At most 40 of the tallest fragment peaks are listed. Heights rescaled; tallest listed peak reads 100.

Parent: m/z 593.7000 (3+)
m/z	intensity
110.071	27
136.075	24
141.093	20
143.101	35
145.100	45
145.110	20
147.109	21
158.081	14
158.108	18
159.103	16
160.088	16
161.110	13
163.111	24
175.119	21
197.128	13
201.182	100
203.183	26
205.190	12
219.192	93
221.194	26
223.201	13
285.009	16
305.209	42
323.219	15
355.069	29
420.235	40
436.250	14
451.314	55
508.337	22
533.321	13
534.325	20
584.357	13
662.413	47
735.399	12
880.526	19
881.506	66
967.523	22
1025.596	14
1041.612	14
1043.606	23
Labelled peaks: 451.314 (y1), 508.337 (y2), 662.413 (y4), 197.128 (b2-18)
Assignment: ITEVELK(itraq8)PGGK(itraq8)
Estimated probability: 65%
Observed mass: 1778.078 Da

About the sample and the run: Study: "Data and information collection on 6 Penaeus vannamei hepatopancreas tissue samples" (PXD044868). The sample was sourced from Penaeus vannamei. Experimental condition: material: hepatopancreas; treatment: white spot syndrome virus infection; time: 12 h post infection. Digestion enzyme: trypsin. Instrument: Q Exactive HF.